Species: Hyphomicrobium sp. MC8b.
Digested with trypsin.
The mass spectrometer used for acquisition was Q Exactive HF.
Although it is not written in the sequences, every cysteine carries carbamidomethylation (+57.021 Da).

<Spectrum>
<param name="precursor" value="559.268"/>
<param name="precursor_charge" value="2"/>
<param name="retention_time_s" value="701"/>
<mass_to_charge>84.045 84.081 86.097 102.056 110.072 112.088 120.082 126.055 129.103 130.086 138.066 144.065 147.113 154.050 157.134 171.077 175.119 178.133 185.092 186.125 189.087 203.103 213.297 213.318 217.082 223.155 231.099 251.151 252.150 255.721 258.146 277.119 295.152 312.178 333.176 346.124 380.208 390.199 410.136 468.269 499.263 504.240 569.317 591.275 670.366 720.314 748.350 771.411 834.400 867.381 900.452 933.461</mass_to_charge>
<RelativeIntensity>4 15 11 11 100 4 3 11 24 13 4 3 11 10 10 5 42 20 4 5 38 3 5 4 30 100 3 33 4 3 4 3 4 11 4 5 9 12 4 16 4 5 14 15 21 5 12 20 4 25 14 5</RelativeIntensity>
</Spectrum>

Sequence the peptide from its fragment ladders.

The precursor appears at m/z 559.268 with charge 2+; its neutral mass is 1116.521 Da.

y series, reading in from the C-terminus, initial value water plus a proton (19.018):
y1 147.113: +128.095 = K
y? 333.176: +186.063 = maybe W, or A + D, or E + G; order not shown
y? 390.199: +57.023 = G
y? 504.240: +114.041 = N
y? 591.275: +87.035 = S
y? 720.314: +129.039 = E
y? 867.381: +147.067 = F
Final y -> MH+: 250.15 = maybe H + L/I; order not shown

Partial sequence: {250.15}FESNG{186.063}K.

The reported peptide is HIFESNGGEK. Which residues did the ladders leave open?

HI accounts for the 250.15 gap (calc. 250.143).
GE accounts for the 186.063 gap (calc. 186.064).
Whole peptide: calculated 1116.520 Da, measured 1116.521.

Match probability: 99%
Fragment matches:
- 147.113: y1
- 333.176: y3
- 390.199: y4
- 504.240: y5
- 591.275: y6
- 720.314: y7
- 867.381: y8
- 251.151: b2
- 129.103: y1-18
- 130.086: y1-17
- 258.146: y2-18
- 380.208: b3-18
- 223.155: a2
- 189.087: internal ES-28
- 217.082: internal ES
- 277.119: internal FE
- 84.045: Imm-E-18
- 84.081: Imm-K-17
- 86.097: Imm-L/I
- 102.056: Imm-E
- 110.072: Imm-H
- 120.082: Imm-F